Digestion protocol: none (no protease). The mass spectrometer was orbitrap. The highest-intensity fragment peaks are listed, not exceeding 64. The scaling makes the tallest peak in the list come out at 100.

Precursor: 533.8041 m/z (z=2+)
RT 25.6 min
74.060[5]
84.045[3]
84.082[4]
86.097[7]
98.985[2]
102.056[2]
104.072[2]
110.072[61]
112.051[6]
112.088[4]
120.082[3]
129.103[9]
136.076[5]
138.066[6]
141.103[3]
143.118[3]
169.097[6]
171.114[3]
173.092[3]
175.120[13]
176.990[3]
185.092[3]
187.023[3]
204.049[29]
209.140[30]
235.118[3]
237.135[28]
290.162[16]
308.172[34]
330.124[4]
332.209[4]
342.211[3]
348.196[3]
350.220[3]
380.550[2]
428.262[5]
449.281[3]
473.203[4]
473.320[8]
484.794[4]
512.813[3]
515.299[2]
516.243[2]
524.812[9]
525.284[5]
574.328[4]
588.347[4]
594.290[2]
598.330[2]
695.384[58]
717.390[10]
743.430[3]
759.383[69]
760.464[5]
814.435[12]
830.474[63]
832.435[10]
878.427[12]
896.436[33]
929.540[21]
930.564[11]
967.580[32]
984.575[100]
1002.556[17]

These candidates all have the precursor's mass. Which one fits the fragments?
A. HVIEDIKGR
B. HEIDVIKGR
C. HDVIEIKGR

HVIEDIKGR, choice A. Matched b and y ions: 9 for A, 4 for B and 4 for C.

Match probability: 99%
Identified fragments: 175.120 -> y(1); 473.320 -> y(4); 588.347 -> y(5); 717.390 -> y(6); 830.474 -> y(7); 929.540 -> y(8); 237.135 -> b(2); 350.220 -> b(3); 594.290 -> b(5); 332.209 -> b(3)-H2O; 209.140 -> a(2); 84.045 -> Imm-E-H2O; 84.082 -> Imm-K-NH3; 86.097 -> Imm-L/I; 102.056 -> Imm-E; 110.072 -> Imm-H; 112.088 -> Imm-R-NH3